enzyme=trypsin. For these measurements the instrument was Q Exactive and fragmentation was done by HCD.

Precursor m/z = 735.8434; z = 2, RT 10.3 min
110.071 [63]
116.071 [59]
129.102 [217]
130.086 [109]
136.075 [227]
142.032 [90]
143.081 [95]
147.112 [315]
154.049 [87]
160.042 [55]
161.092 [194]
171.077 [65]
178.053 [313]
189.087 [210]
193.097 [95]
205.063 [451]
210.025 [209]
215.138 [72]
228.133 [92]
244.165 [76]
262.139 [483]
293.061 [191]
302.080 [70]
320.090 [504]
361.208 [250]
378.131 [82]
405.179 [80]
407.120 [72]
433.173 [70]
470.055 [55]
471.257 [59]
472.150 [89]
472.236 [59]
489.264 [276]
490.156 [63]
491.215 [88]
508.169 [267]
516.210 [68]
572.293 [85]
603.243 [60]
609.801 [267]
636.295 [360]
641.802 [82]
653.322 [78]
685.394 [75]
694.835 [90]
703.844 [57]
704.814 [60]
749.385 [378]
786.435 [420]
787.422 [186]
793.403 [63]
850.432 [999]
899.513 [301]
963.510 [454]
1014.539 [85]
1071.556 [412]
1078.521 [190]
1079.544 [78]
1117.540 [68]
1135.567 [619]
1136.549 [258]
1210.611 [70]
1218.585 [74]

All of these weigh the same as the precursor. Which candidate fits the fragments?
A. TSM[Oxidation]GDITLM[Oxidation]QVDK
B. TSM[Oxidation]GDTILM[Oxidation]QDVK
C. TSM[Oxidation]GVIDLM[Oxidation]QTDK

Candidate A, TSM[Oxidation]GDITLM[Oxidation]QVDK.

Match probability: 99%
Peak annotations:
- 129.102: y1-H2O
- 130.086: y1-NH3
- 147.112: y1
- 161.092: a2
- 171.077: b2-H2O
- 189.087: b2
- 205.063: M[Oxidation]G internal
- 215.138: IT internal
- 228.133: QV internal
- 262.139: y2
- 320.090: M[Oxidation]GD internal
- 361.208: y3
- 407.120: SM[Oxidation]GD internal
- 433.173: M[Oxidation]GDI internal
- 471.257: y4-H2O
- 472.236: y4-NH3
- 489.264: y4
- 490.156: b5-H2O
- 508.169: b5
- 603.243: b6-H2O
- 609.801: y11-CH4SO 2+
- 636.295: y5
- 641.802: y11 2+
- 703.844: precursor-CH4SO 2+
- 749.385: y6
- 786.435: y7-CH4SO
- 850.432: y7
- 899.513: y8-CH4SO
- 963.510: y8
- 1014.539: y9-CH4SO
- 1117.540: y10-H2O
- 1135.567: y10